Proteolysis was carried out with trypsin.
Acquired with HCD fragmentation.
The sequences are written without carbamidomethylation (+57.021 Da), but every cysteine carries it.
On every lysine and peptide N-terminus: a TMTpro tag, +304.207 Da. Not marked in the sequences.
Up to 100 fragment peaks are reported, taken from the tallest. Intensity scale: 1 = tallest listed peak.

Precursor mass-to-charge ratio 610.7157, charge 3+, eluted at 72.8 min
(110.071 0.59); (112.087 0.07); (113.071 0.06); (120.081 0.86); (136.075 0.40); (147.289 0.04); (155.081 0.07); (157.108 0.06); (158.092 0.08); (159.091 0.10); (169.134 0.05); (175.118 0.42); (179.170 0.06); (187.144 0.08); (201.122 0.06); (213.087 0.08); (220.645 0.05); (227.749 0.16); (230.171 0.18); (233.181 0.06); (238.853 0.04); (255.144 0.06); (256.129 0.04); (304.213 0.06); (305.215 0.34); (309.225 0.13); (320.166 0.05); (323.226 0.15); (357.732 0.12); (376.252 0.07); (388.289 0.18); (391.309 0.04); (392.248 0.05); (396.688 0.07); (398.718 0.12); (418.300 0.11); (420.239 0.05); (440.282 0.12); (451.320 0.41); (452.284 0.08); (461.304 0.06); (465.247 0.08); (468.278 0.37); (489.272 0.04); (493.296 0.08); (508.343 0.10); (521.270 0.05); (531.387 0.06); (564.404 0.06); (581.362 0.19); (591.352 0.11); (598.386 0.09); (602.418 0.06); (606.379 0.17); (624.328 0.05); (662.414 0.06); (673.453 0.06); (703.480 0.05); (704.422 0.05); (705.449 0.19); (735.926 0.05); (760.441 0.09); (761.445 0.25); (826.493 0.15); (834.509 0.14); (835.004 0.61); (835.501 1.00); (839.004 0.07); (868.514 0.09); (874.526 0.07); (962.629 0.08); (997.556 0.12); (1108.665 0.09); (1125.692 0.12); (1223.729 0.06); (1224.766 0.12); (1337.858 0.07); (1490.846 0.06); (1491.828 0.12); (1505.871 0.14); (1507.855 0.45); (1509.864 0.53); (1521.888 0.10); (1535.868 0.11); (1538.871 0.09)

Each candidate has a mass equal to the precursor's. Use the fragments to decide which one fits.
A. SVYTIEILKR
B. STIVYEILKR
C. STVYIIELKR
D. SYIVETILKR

STIVYEILKR, labeled B.

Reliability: 99%
Fragment ions: 175.118 y1, 304.213 y2(2+), 962.629 y5, 1125.692 y6, 1224.766 y7, 1337.858 y8, 392.248 b1, 493.296 b2, 606.379 b3, 705.449 b4, 868.514 b5, 997.556 b6, 1223.729 b8, 157.108 y1-H2O, 158.092 y1-NH3, 703.480 y3-NH3, 1108.665 y6-NH3, 112.087 imm. R-NH3, 136.075 imm. Y, 305.215 whole tag